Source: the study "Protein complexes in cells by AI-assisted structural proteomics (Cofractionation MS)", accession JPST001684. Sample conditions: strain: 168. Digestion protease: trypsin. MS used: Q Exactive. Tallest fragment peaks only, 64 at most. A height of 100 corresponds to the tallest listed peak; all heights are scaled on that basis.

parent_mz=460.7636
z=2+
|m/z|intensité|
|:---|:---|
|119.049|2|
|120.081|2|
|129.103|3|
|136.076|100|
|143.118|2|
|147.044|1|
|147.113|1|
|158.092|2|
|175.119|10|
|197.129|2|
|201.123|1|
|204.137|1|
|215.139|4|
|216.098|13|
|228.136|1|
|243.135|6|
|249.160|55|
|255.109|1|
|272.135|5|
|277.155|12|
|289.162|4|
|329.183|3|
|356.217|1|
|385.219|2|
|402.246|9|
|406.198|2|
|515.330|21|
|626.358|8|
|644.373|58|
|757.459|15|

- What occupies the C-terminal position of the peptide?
  It is arginine (R).

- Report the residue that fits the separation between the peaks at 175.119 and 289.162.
  A gap of 114.043 fits asparagine (N), residue mass 114.043.

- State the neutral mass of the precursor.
  With 1.00728 as the proton mass, (m/z − 1.00728) × 2 = 919.513 Da.

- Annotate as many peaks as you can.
  Y immonium 136.076
y5 644.373
a2 249.160
y4 515.330
y6 757.459
b2 277.155
y1 175.119
y3 402.246
y5-H2O 626.358
int. LE 243.135
y2-NH3 272.135
int. LE-CO 215.139
y2 289.162
y3-NH3 385.219
b3 406.198
y1-NH3 158.092
int. LN 228.136
int. LEL 356.217

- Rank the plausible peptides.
  YLELLNR
Match probability: 99%

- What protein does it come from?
  Uncharacterized acyl--CoA ligase YtcI (ytcI, C0SPB0), residues 253 to 259.

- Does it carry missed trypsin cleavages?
  Zero.